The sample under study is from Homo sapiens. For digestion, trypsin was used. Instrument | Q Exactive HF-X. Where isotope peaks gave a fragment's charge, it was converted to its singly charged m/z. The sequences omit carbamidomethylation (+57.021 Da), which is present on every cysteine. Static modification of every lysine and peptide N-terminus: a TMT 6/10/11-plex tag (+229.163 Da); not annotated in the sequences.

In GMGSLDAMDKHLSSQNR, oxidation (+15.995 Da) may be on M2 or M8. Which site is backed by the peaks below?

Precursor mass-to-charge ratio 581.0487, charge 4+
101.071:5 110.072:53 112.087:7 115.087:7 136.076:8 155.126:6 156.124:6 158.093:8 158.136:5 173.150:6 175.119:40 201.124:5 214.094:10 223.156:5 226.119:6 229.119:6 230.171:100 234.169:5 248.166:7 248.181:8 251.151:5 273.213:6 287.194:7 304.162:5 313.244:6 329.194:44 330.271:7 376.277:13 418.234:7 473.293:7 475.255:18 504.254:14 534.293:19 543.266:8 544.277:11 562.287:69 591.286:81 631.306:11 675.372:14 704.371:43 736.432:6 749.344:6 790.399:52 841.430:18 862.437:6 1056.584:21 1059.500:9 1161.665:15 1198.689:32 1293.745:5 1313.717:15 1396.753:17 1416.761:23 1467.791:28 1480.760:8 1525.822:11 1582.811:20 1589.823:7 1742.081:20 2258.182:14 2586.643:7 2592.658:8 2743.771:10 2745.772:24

For b3 at 475.255, b4 at 562.287 and b6 at 790.399, M8 gives a match and placement on M2 gives none. site: M8 | peptide: GMGSLDAM(ox)DKHLSSQNR.

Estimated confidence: very strong, 99%
Fragment matches: 175.119 is y1, 504.254 is y4, 591.286 is y5, 704.371 is y6, 841.430 is y7, 1198.689 is y8, 1313.717 is y9, 287.194 is b1, 418.234 is b2, 475.255 is b3, 562.287 is b4, 675.372 is b5, 790.399 is b6, 1480.760 is b10, 158.093 is y1-NH3, 1396.753 is y10-CH4SO, 1467.791 is y11-CH4SO, 1582.811 is y12-CH4SO, 544.277 is b4-H2O, 1059.500 is b9-CH4SO, 1416.761 is b10-CH4SO, 534.293 is a4, 201.124 is int SL, 223.156 is int HL-CO, 229.119 is int LD, 251.151 is int HL, 473.293 is int DK, 101.071 is imm(Q), 110.072 is imm(H), 112.087 is imm(R-NH3), 230.171 is intact tag